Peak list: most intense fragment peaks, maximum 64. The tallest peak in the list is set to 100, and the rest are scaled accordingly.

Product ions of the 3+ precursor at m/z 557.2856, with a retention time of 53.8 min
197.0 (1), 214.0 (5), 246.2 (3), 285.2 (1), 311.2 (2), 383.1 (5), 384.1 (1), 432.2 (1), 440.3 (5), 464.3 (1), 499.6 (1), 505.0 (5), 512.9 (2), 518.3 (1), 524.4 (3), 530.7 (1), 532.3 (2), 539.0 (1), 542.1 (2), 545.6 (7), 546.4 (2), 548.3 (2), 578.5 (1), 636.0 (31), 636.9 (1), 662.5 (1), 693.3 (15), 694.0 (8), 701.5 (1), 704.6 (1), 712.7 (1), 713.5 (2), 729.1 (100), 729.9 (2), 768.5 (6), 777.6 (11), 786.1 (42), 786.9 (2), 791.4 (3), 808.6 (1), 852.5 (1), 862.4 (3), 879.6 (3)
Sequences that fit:
#1 VNADYVEAFTKGEVK, 99%
PTMs: none
Chemical formula: C75H116N18O25
Calculated monoisotopic mass: 1668.8359 Da
Explained intensity: 81%
Bond coverage: 8 of 14
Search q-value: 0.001
Observed mass: 1668.835 Da
Fragment annotation:
214.0: b2
246.2: y2
383.1: b4-NH3
384.1: b4-NH3 isotope
440.3: y8++
505.0: y9++
524.4: y14+++
636.0: y11++
693.3: y12++
729.1: y13++
777.6: y14-NH3++
786.1: y14++
791.4: b7
862.4: b8
879.6: y8

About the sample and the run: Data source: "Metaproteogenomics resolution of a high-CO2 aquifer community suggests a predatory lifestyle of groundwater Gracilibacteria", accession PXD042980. Recorded for this sample: organism: groundwater microbial community; material: filtered groundwater biomass; setting: high-CO2 cold-water geyser groundwater; extract: SDS protein extract, in-gel tryptic digest. The protease used was trypsin. Fragmentation was carried out by CID, with LTQ Orbitrap Elite as the instrument. Fragment masses are of low resolution, good to about 0.5 m/z.